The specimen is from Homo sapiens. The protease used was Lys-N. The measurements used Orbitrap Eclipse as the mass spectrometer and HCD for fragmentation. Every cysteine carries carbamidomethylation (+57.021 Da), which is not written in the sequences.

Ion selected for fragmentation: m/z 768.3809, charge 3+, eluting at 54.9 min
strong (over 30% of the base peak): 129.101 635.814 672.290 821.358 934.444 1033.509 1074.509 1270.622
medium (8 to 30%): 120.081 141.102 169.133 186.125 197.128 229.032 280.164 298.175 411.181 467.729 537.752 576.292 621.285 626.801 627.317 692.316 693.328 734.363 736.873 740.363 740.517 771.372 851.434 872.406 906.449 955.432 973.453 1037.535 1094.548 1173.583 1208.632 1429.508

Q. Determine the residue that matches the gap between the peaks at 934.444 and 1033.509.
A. The difference is 99.065, which corresponds to valine (V), residue mass 99.068.

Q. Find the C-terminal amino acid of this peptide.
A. Threonine (T).

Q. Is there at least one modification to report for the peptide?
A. No, none.

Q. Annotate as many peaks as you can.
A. 672.290 y6 | 771.372 y7 | 872.406 y8 | 973.453 y9 | 1074.509 y10 | 537.752 y10 2+ | 1173.583 y11 | 1270.622 y12 | 635.814 y12 2+ | 186.125 b2 | 621.285 b5 | 692.316 b6 | 821.358 b7 | 411.181 b7 2+ | 934.444 b8 | 467.729 b8 2+ | 1033.509 b9 | 955.432 y9-H2O | 626.801 y12-H2O 2+ | 906.449 a8 | 169.133 int(VP-CO) | 197.128 int(VP) | 280.164 int(PVT-H2O) | 298.175 int(PVT) | 120.081 imm(F)

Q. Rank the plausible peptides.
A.
* KGCFQAEIVPVTTTVHDDKGT 99%

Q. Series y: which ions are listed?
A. y6, y7, y8, y9, y10, y11 and y12.